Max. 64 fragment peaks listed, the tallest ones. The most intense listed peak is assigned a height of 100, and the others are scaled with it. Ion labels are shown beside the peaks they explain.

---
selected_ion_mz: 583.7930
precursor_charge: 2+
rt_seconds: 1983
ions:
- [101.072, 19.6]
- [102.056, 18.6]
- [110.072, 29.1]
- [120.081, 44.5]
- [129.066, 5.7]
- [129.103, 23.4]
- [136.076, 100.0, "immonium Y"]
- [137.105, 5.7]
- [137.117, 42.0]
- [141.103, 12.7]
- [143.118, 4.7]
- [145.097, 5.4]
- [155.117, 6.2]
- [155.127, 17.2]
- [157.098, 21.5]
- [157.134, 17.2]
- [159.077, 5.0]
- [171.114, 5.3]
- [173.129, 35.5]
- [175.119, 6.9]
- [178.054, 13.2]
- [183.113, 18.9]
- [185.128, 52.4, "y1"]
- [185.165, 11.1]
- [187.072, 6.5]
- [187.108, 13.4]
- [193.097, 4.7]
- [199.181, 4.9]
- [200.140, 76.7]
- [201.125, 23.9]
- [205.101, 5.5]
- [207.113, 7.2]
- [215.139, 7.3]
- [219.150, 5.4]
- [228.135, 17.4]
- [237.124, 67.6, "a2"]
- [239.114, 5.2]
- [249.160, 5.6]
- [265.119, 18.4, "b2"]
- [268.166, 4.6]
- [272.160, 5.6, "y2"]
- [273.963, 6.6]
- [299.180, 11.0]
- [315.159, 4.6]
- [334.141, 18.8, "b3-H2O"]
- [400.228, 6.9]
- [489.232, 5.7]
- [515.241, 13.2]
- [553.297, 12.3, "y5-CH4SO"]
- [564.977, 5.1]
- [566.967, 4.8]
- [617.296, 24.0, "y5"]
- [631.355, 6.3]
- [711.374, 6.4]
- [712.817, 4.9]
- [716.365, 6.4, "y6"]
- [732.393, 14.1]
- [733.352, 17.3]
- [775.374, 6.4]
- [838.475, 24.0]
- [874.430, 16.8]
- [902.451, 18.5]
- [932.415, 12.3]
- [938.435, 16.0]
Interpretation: TYSVVPM(ox)TSR(+10)
Est. probability: 70%

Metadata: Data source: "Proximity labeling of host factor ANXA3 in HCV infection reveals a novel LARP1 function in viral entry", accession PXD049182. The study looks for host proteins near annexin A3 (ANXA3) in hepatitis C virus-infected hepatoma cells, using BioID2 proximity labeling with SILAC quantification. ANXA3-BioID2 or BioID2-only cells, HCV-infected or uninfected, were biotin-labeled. The sample: organism: Homo sapiens; hepatitis C virus; strain: Huh7.5; material: cell lysate streptavidin pull-down; extract: biotinylated proteins, streptavidin enrichment, in-gel trypsin digest. The digesting enzyme was trypsin. Spectra were acquired by HCD fragmentation; the instrument was Q Exactive.